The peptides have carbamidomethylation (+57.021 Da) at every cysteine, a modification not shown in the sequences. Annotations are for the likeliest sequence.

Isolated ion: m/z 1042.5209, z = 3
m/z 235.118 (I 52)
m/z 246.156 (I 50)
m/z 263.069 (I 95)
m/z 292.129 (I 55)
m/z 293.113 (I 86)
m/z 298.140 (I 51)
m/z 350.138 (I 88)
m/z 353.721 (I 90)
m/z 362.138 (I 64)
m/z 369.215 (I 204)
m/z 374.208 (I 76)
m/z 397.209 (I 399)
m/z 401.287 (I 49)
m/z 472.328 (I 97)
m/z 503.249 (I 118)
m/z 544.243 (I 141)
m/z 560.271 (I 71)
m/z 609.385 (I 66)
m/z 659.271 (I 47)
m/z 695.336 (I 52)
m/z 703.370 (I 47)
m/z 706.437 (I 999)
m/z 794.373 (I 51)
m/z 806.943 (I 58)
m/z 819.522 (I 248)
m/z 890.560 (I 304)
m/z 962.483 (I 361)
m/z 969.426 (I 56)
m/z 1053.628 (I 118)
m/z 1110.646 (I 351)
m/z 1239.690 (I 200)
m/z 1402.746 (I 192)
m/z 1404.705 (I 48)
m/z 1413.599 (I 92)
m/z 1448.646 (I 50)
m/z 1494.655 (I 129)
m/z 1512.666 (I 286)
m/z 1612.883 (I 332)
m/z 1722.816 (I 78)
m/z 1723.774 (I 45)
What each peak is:
ion	m/z
y3 +ILR	401.29
y4 +A	472.33
y5 +H	609.39
y6 +P	706.44
y6^2+	353.72
y7 +L	819.52
y8 +A	890.56
y9 +Y	1053.63
y10 +G	1110.65
y11 +E	1239.69
y12 +Y	1402.75
y14 +PI	1612.88
y14^2+	806.94
internal-PH	235.12
internal-GYA	292.13
internal-YE	293.11
internal-YEG	350.14
internal-PIY	374.21
internal-PIYE	503.25
internal-PIYEG	560.27
Peptide candidates:
- [+43.0058]-TGIVMDSGDGVTHTVPIYEGYALPHAILR (0.90)
PTMs: carbamylation on the N-terminus
Molecular formula: C139H217N37O43S
Intensity explained: 61%

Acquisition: The sample under study is from Homo sapiens. Conditions of this sample: material: cell line; strain: COV318. Note that fragmentation was by HCD.